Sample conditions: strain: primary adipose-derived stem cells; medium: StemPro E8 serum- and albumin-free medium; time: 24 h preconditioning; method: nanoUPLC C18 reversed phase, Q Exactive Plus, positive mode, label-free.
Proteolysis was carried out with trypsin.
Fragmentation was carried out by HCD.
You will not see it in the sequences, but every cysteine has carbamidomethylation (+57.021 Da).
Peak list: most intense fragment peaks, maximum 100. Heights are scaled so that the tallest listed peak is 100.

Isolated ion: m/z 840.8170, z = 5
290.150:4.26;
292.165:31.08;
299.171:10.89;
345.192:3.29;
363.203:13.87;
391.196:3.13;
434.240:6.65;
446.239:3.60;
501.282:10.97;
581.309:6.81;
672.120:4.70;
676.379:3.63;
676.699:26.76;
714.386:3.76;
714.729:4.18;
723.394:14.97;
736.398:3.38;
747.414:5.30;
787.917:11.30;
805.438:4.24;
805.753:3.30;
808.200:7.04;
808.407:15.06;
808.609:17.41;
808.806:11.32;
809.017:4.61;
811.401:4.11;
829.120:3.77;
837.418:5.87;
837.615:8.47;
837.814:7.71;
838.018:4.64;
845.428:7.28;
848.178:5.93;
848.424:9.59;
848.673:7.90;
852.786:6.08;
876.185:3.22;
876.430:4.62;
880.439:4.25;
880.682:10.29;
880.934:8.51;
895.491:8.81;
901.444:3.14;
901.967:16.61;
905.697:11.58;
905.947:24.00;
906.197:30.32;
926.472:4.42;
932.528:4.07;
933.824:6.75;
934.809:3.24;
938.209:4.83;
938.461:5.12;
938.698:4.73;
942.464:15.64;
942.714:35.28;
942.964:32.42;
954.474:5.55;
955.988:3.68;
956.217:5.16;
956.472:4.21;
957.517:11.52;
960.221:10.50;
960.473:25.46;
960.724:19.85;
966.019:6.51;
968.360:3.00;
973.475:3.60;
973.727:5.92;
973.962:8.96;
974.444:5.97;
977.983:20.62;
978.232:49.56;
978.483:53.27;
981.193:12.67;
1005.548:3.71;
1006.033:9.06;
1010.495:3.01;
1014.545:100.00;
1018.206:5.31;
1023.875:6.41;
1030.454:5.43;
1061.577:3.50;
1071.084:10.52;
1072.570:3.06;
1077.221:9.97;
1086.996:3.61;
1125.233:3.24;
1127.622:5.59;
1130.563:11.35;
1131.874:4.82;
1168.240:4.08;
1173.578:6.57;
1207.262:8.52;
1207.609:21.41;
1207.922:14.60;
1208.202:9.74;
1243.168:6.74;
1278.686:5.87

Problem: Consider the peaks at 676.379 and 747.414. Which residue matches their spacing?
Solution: Subtraction gives 71.035, which matches the residue mass of alanine (A) (71.037).

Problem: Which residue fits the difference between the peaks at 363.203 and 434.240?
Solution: Observed 71.037, residue mass 71.037, matched to alanine (A).

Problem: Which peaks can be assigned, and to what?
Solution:
676.379: y6+
747.414: y7+
932.528: y9+
1061.577: y10+
723.394: y13++
787.917: y14++
845.428: y15++
901.967: y16++
966.019: y17++
1014.545: y18++
676.699: y18+++
1071.084: y19++
714.386: y19+++
1127.622: y20++
805.438: y21+++
1243.168: y22++
829.120: y22+++
1278.686: y23++
852.786: y23+++
895.491: y24+++
933.824: y25+++
957.517: y26+++
981.193: y27+++
1023.875: y28+++
1077.221: y29+++
1130.563: y30+++
1173.578: y31+++
1207.262: y32+++
292.165: b2+
363.203: b3+
434.240: b4+
581.309: b5+
811.401: b7+
1030.454: b18++
1086.996: b19++
1005.548: y18-H2O++
1006.033: y18-NH3++
345.192: b3-H2O+
837.418: p-NH3^5
290.150: internal-AAF
391.196: internal-AAFT
837.615: p-NH3^5 isotope
837.814: p-NH3^5 2nd isotope
838.018: p-NH3^5 3rd isotope

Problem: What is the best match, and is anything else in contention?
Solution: YKAAFTECCQAADKAACLLPKLDELRDEGKASSAKQR (99%)

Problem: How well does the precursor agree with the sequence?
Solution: Expected m/z 840.8185; deviation -1.8 ppm.

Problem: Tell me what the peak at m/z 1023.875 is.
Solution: The ion y28+++ gives the peak at m/z 1023.875; it corresponds to the last 28 residues (QAADKAACLLPKLDELRDEGKASSAKQR), charge 3+.